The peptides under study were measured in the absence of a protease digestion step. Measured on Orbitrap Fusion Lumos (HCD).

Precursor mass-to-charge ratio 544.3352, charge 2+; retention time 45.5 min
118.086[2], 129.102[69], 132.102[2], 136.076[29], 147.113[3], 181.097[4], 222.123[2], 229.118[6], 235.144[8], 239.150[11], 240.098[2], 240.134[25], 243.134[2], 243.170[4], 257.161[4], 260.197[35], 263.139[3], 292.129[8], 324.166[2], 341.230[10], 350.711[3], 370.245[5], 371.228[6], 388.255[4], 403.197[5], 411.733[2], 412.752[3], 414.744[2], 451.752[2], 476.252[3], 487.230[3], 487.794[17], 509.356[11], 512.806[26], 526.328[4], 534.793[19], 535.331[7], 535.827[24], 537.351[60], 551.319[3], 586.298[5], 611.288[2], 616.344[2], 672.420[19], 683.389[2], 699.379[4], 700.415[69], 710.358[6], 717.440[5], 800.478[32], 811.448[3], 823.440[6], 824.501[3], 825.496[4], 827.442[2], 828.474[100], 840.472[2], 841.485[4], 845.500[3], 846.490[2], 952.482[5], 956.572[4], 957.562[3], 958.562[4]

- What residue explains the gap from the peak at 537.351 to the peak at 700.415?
  For a gap of 163.064, the match is tyrosine (Y), with residue mass 163.063.

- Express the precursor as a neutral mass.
  It is 1086.656 Da, since (m/z − 1.00728) × 2 gives that value.

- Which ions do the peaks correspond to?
  132.102: y1 +L
260.197: y2 +K
388.255: y3 +Q
551.319: y4 +Y
341.230: b3 +RLA
537.351: b5 +PV
700.415: b6 +Y
350.711: b6^2
828.474: b7 +Q
414.744: b7^2
956.572: b8 +K
243.170: y2-17
370.245: y3-18
371.228: y3-17
683.389: b6-17
811.448: b7-17
509.356: a5
672.420: a6
800.478: a7
535.331: precursor-18^2
535.827: precursor-17^2
257.161: int QK
292.129: int YQ
616.344: int PVYQK
136.076: immonium Y

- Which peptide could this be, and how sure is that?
  RLAPVYQKL
Confidence: secure
Likely co-fragmented peptide: VYSHVIQKL, 2+, precursor 543.82. Ions: b2 263.139, b4 487.230, b5 586.298, b6 699.379, y7 824.501, b7 827.442